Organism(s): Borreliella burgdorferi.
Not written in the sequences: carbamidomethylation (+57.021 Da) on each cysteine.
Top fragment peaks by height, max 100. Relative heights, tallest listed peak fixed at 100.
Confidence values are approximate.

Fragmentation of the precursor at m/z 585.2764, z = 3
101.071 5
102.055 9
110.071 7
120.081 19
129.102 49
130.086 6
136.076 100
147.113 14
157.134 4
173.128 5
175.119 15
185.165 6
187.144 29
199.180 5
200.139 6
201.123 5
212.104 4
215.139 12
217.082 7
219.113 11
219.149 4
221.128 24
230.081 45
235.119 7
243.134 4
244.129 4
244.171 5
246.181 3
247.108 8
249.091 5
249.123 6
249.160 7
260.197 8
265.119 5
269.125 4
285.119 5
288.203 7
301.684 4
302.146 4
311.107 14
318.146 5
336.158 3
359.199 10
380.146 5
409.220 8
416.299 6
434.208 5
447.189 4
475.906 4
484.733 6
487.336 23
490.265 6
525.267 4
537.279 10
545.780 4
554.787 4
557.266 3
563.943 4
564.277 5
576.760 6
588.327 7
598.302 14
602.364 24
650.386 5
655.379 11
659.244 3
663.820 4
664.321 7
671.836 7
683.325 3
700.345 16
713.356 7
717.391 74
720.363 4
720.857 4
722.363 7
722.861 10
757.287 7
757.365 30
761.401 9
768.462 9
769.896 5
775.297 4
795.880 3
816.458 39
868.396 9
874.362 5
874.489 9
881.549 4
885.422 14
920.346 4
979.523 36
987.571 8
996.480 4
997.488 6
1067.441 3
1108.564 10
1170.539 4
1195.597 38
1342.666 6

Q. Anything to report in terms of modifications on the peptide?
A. Yes, it carries oxidation on M2.

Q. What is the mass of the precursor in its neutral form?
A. By the relation M = (m/z − 1.00728) × 3, M is 1752.807 Da.

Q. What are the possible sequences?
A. YM(ox)TFSEYVDDAKIR
Assignment confidence: 0.99
Also possible: none in contention

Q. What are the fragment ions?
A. 102.055 [imm E]; 120.081 [imm F]; 136.076 [imm Y]; 175.119 [y1]; 200.139 [y3-NH3++]; 217.082 [int SE]; 221.128 [int TF-CO]; 244.171 [y4++]; 247.108 [b2-CH4SO]; 249.091 [int M(ox)T]; 249.123 [int TF]; 288.203 [y2]; 301.684 [y5++]; 311.107 [b2]; 318.146 [int TFS-H2O]; 336.158 [int TFS]; 359.199 [y6++]; 380.146 [int SEY]; 416.299 [y3]; 487.336 [y4]; 490.265 [y8++]; 545.780 [y9-H2O++]; 554.787 [y9++]; 563.943 [precursor-CH4SO+++]; 564.277 [precursor-CH4SO+++ isotope]; 598.302 [y10++]; 602.364 [y5]; 671.836 [y11++]; 713.356 [y12-H2O++]; 717.391 [y6]; 722.363 [y12++]; 722.861 [y12++ isotope]; 757.287 [b6-H2O]; 775.297 [b6]; 795.880 [y13++]; 816.458 [y7]; 874.362 [b7-CH4SO]; 920.346 [b7-H2O]; 979.523 [y8]; 1108.564 [y9]; 1195.597 [y10]; 1342.666 [y11]

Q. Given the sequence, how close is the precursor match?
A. The calculated m/z equals 585.2749; accordingly, the error equals +2.6 ppm.

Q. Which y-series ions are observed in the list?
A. y1, y2, y3, y4, y5, y6, y7, y8, y9, y10, y11, y12 and y13.

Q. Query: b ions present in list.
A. b2 and b6.

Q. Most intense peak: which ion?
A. m/z 136.076 is assigned as imm Y, that is, the immonium ion of tyrosine.